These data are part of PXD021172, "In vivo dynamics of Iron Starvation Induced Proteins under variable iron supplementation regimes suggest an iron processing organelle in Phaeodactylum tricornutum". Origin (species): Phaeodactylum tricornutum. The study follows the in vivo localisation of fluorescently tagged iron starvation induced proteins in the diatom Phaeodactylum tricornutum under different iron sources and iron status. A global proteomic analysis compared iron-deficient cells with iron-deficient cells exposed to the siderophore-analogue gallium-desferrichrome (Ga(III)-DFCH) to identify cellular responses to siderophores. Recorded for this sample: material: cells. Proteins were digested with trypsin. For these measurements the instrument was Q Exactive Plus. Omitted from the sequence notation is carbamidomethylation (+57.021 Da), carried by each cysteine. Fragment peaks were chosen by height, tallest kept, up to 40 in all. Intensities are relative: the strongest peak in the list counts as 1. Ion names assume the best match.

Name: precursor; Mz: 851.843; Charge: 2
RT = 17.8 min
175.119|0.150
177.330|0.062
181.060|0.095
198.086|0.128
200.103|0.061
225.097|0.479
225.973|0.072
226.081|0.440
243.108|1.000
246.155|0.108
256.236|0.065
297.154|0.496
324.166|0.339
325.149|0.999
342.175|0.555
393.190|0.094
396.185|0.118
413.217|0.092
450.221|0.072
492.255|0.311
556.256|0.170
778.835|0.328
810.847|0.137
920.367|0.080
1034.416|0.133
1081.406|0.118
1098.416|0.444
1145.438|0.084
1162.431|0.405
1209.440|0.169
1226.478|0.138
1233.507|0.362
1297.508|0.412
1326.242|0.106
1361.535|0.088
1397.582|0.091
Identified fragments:
175.119 y(1)
246.155 y(2)
393.190 y(3)
556.256 y(4)
1162.431 y(9)
1361.535 y(11)
243.108 b(2)
342.175 b(3)
413.217 b(4)
492.255 y(4)-CH4SO
1098.416 y(9)-CH4SO
1226.478 y(10)-CH4SO
1297.508 y(11)-CH4SO
225.097 b(2)-H2O
226.081 b(2)-NH3
324.166 b(3)-H2O
325.149 b(3)-NH3
396.185 b(4)-NH3
200.103 int AQ
Hits:
  QNVAQNDDM[+15.9949]DYM[+15.9949]AR [secure]
PTMs: oxidation on M9 and oxidation on M12
Elemental formula: C66H103N21O28S2
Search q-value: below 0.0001